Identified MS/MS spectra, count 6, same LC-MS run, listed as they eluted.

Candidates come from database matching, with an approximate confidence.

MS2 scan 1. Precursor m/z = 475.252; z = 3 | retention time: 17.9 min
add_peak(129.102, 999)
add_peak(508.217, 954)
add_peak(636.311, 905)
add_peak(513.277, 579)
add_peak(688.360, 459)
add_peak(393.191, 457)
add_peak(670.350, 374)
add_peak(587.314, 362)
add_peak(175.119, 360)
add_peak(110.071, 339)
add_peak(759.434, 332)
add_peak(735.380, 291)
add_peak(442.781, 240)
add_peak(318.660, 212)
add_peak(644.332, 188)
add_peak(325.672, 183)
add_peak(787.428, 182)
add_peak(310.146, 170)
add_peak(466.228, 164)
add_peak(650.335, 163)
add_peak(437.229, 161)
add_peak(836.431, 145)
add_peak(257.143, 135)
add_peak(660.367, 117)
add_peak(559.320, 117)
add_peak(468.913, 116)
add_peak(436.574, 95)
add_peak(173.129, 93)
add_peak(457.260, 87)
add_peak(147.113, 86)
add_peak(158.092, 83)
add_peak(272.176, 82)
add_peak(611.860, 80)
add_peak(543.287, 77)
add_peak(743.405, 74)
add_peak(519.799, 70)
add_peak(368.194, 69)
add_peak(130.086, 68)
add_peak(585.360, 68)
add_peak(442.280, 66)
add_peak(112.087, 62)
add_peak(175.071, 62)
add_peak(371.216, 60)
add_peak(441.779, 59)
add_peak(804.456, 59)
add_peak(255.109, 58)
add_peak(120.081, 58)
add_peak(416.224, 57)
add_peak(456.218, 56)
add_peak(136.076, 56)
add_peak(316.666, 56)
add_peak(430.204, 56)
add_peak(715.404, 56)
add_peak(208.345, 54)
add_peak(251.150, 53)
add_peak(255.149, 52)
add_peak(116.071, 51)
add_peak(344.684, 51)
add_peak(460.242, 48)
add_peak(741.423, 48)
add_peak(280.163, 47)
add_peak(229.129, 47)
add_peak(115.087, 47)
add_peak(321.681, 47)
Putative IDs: {"DRTTLTVKDSMR picked at isotope +1": "confident, 99%"}
Peak assignments: [(175.119, "y1"), (393.191, "y3"), (508.217, "y4"), (636.311, "y5"), (318.660, "y5++"), (735.380, "y6"), (368.194, "y6++"), (836.431, "y7"), (436.574, "y11+++"), (587.314, "b5"), (688.360, "b6"), (344.684, "b6++"), (787.428, "b7"), (158.092, "y1-NH3"), (310.146, "y5-NH3++"), (255.109, "b2-NH3"), (456.218, "b4-H2O"), (670.350, "b6-H2O"), (559.320, "a5"), (660.367, "a6"), (759.434, "a7"), (468.913, "precursor-H2O+++"), (112.087, "immonium R-NH3")]

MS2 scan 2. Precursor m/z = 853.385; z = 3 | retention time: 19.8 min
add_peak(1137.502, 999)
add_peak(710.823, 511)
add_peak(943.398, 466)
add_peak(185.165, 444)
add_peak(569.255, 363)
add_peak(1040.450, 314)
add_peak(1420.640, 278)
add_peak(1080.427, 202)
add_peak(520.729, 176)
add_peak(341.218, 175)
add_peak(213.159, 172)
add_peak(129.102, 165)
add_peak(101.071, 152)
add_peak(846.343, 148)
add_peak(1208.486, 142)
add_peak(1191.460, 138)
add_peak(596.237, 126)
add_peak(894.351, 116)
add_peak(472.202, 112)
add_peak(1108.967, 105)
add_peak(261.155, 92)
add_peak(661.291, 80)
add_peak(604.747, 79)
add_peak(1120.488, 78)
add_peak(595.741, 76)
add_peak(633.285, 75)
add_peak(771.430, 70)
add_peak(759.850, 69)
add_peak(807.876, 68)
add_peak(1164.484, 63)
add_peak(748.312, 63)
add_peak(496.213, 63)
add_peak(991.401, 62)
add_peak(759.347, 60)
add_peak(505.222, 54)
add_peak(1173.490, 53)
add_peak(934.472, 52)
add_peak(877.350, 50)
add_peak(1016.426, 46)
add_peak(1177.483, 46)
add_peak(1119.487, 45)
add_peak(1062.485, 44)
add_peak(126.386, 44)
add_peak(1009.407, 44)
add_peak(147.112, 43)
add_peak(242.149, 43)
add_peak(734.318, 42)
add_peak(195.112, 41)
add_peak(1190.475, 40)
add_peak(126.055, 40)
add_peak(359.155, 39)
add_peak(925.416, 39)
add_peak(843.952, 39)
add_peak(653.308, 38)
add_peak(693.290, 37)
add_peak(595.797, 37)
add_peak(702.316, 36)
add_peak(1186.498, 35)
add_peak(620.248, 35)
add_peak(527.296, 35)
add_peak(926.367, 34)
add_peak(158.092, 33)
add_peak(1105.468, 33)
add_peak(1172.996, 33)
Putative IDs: {"VIQWC[Carbamidomethyl]THHKDDPPPPEDDENK picked at isotope +1": "confident, 99%"}
Peak assignments: [(147.112, "y1"), (261.155, "y2"), (505.222, "y4"), (620.248, "y5"), (846.343, "y7"), (943.398, "y8"), (472.202, "y8++"), (1040.450, "y9"), (520.729, "y9++"), (1137.502, "y10"), (569.255, "y10++"), (1108.967, "y18++"), (1172.996, "y19++"), (213.159, "b2"), (341.218, "b3"), (527.296, "b4"), (1062.485, "b8"), (595.797, "b9++"), (653.308, "b10++"), (1420.640, "b11"), (710.823, "b11++"), (759.347, "b12++"), (807.876, "b13++"), (129.102, "y1-H2O"), (926.367, "y8-NH3"), (1119.487, "y10-H2O"), (1164.484, "y19-NH3++"), (702.316, "b11-NH3++"), (185.165, "a2"), (195.112, "int. PP"), (242.149, "int. IQ"), (359.155, "int. KDD"), (496.213, "int. HKDD"), (633.285, "int. PPPPED"), (101.071, "immonium Q"), (759.850, "b12++ isotope"), (1120.488, "y10-H2O isotope"), (1173.490, "y19++ isotope")]

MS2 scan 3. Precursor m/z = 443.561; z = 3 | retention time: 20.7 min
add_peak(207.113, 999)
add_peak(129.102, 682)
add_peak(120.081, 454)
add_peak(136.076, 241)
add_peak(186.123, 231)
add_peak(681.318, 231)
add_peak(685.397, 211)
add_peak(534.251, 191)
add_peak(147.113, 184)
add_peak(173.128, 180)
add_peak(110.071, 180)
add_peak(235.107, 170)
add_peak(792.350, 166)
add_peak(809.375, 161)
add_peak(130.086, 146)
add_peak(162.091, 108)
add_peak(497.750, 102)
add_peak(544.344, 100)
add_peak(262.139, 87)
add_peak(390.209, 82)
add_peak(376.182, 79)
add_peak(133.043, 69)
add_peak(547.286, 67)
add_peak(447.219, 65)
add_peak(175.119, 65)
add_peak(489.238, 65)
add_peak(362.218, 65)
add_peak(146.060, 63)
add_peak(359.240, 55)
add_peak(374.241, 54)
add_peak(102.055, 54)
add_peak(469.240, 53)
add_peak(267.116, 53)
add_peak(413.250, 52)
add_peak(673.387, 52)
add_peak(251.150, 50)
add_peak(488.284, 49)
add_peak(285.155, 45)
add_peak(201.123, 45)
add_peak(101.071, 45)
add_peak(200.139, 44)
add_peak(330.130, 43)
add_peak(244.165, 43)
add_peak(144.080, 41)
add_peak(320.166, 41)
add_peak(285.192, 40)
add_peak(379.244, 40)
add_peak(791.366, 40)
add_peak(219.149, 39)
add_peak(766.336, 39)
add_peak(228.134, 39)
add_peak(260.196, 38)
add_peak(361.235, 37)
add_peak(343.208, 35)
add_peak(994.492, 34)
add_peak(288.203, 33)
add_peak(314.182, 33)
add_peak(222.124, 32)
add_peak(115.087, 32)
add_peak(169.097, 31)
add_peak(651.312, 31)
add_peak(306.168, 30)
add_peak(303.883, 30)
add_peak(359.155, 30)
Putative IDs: {"SFVGKQFSANDK picked at isotope +1": "confident, 99%"}
Peak assignments: [(147.113, "y1"), (262.139, "y2"), (376.182, "y3"), (447.219, "y4"), (534.251, "y5"), (681.318, "y6"), (809.375, "y7"), (469.240, "y8++"), (994.492, "y9"), (497.750, "y9++"), (547.286, "y10++"), (235.107, "b2"), (129.102, "y1-H2O"), (130.086, "y1-NH3"), (359.155, "y3-NH3"), (791.366, "y7-H2O"), (792.350, "y7-NH3"), (489.238, "y9-NH3++"), (207.113, "a2"), (186.123, "int. GK"), (285.192, "int. VGK"), (314.182, "int. GKQ"), (413.250, "int. VGKQ"), (101.071, "immonium Q"), (120.081, "immonium F")]

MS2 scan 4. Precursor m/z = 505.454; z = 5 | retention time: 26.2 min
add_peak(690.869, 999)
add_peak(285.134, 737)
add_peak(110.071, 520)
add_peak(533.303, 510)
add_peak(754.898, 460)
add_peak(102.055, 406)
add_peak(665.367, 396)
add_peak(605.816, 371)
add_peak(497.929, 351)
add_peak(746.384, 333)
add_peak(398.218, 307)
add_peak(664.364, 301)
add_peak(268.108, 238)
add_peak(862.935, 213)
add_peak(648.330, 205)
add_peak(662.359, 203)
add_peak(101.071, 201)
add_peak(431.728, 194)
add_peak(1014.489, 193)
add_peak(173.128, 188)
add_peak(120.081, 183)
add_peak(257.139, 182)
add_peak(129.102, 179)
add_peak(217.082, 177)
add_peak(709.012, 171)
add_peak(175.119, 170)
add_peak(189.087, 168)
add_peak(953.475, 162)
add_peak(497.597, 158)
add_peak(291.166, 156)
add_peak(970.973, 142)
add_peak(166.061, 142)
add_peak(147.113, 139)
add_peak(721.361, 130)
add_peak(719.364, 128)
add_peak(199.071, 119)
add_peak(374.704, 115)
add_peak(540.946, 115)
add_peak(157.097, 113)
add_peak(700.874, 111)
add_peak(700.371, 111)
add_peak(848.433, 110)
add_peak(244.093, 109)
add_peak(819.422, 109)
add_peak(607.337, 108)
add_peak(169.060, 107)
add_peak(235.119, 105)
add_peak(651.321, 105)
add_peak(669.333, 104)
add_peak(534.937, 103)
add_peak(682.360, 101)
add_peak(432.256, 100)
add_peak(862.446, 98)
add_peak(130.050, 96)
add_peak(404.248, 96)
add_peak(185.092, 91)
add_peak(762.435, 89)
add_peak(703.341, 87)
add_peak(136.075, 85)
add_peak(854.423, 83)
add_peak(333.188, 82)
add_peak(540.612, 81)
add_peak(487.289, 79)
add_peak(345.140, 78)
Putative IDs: {"LFHPSSESEQGLTRPHADTGSIR picked at isotope +1": "confident, 99%"}
Peak assignments: [(175.119, "y1"), (432.256, "y4"), (533.303, "y5"), (648.330, "y6"), (719.364, "y7"), (953.475, "y9"), (605.816, "y11++"), (662.359, "y12++"), (690.869, "y13++"), (754.898, "y14++"), (819.422, "y15++"), (862.935, "y16++"), (970.973, "y18++"), (1014.489, "y19++"), (709.012, "y20+++"), (398.218, "b3"), (669.333, "b6"), (682.360, "y13-NH3++"), (746.384, "y14-NH3++"), (854.423, "y16-NH3++"), (651.321, "b6-H2O"), (157.097, "int. PS-CO"), (185.092, "int. PS"), (189.087, "int. SE-CO"), (199.071, "int. SE-H2O"), (217.082, "int. SE"), (235.119, "int. HP"), (257.139, "int. FH-CO"), (285.134, "int. FH"), (345.140, "int. SEQ"), (101.071, "immonium Q"), (102.055, "immonium E"), (110.071, "immonium H"), (120.081, "immonium F")]

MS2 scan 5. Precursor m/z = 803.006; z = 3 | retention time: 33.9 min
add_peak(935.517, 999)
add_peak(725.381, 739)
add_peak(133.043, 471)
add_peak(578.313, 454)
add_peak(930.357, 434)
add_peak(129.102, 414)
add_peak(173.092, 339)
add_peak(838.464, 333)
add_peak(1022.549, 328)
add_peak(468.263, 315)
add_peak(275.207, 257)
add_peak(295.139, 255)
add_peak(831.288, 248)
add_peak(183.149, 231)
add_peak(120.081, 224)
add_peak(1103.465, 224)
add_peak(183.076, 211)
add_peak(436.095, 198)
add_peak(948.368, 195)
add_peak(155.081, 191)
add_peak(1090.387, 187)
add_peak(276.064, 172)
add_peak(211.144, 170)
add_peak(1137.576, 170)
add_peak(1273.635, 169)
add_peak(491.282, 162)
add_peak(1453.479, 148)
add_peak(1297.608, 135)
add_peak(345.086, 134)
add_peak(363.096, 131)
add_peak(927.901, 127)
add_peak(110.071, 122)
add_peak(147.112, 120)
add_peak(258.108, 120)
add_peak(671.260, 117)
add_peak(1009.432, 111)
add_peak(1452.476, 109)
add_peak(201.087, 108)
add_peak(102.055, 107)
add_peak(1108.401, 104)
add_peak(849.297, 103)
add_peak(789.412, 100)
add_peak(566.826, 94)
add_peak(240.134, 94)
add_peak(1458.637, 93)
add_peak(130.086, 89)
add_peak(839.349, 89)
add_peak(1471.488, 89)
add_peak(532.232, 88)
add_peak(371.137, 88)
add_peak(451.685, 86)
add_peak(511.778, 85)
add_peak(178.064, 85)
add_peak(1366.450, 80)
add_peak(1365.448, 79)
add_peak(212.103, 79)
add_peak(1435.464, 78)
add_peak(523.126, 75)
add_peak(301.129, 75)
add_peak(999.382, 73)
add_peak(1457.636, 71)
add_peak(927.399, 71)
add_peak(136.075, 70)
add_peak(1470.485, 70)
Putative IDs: {"EAGMYHC[Carbamidomethyl]VC[Carbamidomethyl]C[Carbamidomethyl]DSPLFSSEKK picked at isotope +2": "confident, 99%"}
Peak assignments: [(147.112, "y1"), (275.207, "y2"), (491.282, "y4"), (578.313, "y5"), (725.381, "y6"), (838.464, "y7"), (935.517, "y8"), (468.263, "y8++"), (1022.549, "y9"), (511.778, "y9++"), (1137.576, "y10"), (1297.608, "y11"), (1457.636, "y12"), (927.399, "y15++"), (201.087, "b2"), (258.108, "b3"), (849.297, "b7"), (948.368, "b8"), (1108.401, "b9"), (1470.485, "b12"), (129.102, "y1-H2O"), (130.086, "y1-NH3"), (183.076, "b2-H2O"), (371.137, "b4-H2O"), (671.260, "b6-H2O"), (831.288, "b7-H2O"), (930.357, "b8-H2O"), (1090.387, "b9-H2O"), (1365.448, "b11-H2O"), (1452.476, "b12-H2O"), (102.055, "a1"), (173.092, "a2"), (183.149, "int. PL-CO"), (211.144, "int. PL"), (276.064, "int. C[Carbamidomethyl]D"), (301.129, "int. YH"), (345.086, "int. C[Carbamidomethyl]DS-H2O"), (363.096, "int. C[Carbamidomethyl]DS"), (436.095, "int. C[Carbamidomethyl]C[Carbamidomethyl]D"), (523.126, "int. C[Carbamidomethyl]C[Carbamidomethyl]DS"), (110.071, "immonium H"), (120.081, "immonium F"), (133.043, "immonium C(cam)"), (136.075, "immonium Y"), (927.901, "y15++ isotope"), (1366.450, "b11-H2O isotope"), (1453.479, "b12-H2O isotope"), (1458.637, "y12 isotope"), (1471.488, "b12 isotope")]

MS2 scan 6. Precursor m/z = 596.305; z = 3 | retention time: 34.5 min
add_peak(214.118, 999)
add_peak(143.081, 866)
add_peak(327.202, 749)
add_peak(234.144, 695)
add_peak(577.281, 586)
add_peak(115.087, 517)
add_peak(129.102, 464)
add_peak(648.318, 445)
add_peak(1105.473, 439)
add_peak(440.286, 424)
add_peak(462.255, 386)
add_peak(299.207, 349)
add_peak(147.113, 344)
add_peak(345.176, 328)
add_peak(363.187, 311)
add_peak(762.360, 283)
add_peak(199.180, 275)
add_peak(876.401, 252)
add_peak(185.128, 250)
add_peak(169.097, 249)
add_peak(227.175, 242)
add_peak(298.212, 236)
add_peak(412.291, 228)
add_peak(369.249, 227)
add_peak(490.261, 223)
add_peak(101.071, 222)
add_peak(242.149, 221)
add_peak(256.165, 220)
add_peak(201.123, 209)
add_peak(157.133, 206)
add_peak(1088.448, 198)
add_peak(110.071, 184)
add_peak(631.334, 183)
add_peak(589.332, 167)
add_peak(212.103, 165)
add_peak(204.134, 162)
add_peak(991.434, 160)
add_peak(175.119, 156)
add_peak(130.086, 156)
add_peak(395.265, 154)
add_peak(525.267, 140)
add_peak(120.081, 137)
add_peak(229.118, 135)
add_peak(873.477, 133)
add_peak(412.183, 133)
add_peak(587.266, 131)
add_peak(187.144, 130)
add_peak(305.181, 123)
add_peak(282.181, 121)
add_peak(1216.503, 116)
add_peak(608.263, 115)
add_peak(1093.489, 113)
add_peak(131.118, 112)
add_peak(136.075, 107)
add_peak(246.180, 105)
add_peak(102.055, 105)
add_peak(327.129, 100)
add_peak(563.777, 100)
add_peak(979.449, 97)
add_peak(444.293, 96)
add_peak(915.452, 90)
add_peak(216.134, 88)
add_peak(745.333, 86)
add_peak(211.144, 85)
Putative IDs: {"AAALLLQNDNNADVESK picked at isotope +1": "confident, 99%"}
Peak assignments: [(147.113, "y1"), (234.144, "y2"), (363.187, "y3"), (462.255, "y4"), (577.281, "y5"), (648.318, "y6"), (762.360, "y7"), (876.401, "y8"), (991.434, "y9"), (1105.473, "y10"), (143.081, "b2"), (214.118, "b3"), (327.202, "b4"), (440.286, "b5"), (129.102, "y1-H2O"), (130.086, "y1-NH3"), (216.134, "y2-H2O"), (345.176, "y3-H2O"), (745.333, "y7-NH3"), (1088.448, "y10-NH3"), (1216.503, "y11-NH3"), (608.263, "y11-H2O++"), (115.087, "a2"), (299.207, "a4"), (412.291, "a5"), (157.133, "int. AL-CO"), (185.128, "int. AL"), (199.180, "int. LL-CO"), (201.123, "int. VE-CO"), (227.175, "int. LL"), (229.118, "int. VE"), (242.149, "int. LQ"), (256.165, "int. AAL"), (298.212, "int. ALL"), (369.249, "int. AALL"), (101.071, "immonium Q"), (102.055, "immonium E")]

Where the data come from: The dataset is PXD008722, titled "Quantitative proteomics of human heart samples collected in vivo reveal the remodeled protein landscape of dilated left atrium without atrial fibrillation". Organism: Homo sapiens. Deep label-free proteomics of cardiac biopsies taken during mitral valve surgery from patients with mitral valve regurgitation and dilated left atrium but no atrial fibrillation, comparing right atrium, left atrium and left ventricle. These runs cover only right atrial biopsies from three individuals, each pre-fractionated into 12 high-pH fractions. Tissue homogenized, TCA precipitated, reduced/alkylated, Lys-C/trypsin in-solution digest, C18 SepPak desalting, high-pH reversed-phase prefractionation into 12 fractions; nano-LC C18 1 h gradient, Q Exactive HF, positive ESI, data-dependent Top12 HCD. Digest: trypsin. Tandem mass spectra were obtained by HCD.